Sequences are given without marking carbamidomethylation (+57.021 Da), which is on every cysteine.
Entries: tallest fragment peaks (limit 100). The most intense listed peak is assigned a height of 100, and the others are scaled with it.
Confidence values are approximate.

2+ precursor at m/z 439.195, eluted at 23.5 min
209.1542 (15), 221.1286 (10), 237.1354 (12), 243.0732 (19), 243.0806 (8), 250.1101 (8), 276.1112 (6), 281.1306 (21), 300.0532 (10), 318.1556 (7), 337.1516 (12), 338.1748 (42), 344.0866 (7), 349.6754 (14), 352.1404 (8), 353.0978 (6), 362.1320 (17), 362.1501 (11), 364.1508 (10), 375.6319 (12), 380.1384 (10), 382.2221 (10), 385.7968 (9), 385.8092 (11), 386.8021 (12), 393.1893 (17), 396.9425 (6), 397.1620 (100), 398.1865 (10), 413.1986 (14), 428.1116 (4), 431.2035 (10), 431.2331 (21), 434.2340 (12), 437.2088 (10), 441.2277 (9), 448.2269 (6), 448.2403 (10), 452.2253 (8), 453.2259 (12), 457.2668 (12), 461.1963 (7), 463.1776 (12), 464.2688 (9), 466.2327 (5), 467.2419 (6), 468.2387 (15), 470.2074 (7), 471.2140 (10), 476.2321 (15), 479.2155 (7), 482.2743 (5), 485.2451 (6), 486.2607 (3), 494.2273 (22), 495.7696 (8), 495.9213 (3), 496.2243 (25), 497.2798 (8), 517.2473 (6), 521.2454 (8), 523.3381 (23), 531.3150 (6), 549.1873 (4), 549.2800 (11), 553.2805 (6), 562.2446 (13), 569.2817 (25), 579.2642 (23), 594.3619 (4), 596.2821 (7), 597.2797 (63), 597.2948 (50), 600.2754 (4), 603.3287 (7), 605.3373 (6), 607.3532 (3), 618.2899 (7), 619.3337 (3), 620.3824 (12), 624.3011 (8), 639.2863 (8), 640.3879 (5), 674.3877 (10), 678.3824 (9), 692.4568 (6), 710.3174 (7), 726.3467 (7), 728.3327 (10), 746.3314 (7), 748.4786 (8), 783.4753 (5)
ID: MQHVTFD
Certainty: 95%
Modified residues: none
Chemical formula: C38H56N10O12S
Calculated mass: 876.3800 Da
Intensity explained: 26%
Bonds covered: 4 of 6
Source protein: Glutamine synthetase (glnA, A0A0H3C9D7)
Location: 30-36
Organism: Caulobacter vibrioides
Specificity: one end was not made by the enzyme
Fragment annotation: b2-NH3 243.0806, y3-H2O 364.1508, b3-NH3 380.1384, b3 397.1620, a4 468.2387, b4-NH3 479.2155, b4 496.2243, b5-H2O 579.2642, b5 597.2797, y5-H2O 600.2754, y5 618.2899, b6-H2O 726.3467, y6-H2O 728.3327

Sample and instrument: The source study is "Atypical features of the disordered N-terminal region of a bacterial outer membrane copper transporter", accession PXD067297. Sample origin: Caulobacter vibrioides NA1000. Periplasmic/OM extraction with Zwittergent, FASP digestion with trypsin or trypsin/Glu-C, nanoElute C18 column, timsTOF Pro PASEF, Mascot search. Conditions of this sample: strain: NA1000; medium: PYE. Proteolytic enzyme: trypsin. The instrument in this experiment was timsTOF Pro.